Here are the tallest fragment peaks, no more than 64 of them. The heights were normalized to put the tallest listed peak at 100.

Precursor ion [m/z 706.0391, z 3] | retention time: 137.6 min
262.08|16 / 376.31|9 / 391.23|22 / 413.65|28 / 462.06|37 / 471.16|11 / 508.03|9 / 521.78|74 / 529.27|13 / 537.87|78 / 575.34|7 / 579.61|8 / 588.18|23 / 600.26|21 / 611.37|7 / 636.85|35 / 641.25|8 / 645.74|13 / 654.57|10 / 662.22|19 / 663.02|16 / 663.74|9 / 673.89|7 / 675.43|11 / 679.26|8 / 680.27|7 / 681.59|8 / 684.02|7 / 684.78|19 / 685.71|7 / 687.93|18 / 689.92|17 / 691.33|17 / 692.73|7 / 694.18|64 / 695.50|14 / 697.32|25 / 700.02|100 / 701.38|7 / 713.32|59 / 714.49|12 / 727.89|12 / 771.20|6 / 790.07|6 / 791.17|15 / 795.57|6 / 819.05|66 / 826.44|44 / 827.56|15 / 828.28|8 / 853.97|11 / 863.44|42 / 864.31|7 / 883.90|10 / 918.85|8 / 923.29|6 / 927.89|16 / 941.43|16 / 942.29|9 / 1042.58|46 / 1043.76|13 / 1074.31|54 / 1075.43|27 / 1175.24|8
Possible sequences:
#1 (+229.16)-ADLALIDTPDAESIAESR: very high
Modifications: a TMT 6/10/11-plex tag on the N-terminus; Molecular formula: C87[13C]4H151N22[15N]O34; Calculated monoisotopic mass: 2115.0898 Da; Precursor mass error: +2.7 ppm; Protein's organism: Mus musculus; Precursor neutral mass: 2115.095 Da
Marked peaks: parent-H2O^3 700.02 | y10^2 537.87 | b8^2 521.78 | b14-H2O^2 819.05 | b5 713.32 | y10 1074.31 | b8 1042.58 | b6 826.44 | b15^2 863.44 | y4 462.06 | y12-H2O^2 636.85 | y10 M+1 1075.43 | y11^2 588.18 | y3 391.23 | b4 600.26 | y6 662.22 | b7 941.43 | b16^2 927.89 | y2 262.08 | y7 791.17 | b6 M+1 827.56 | b8 M+1 1043.76 | b3 529.27 | y12^2 645.74 | b5 M+1 714.49 | b12^2 727.89 | b7 M+1 942.29 | b11^2 663.74 | b16-H2O^2 918.85 | y5 575.34 | b13^2 771.20

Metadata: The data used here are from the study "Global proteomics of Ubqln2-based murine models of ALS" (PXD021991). Organisms in this study: Homo sapiens and Mus musculus. Experimental condition: material: hippocampus; tmt channels: Ubqln2 knockout and wild type littermates mixed; method: TMT10-plex SPS-MS3, Orbitrap Fusion; fraction: 8. Enzymatic digestion was performed using trypsin. The spectra were recorded with CID fragmentation. MS2 resolution: low (0.5 m/z tolerance).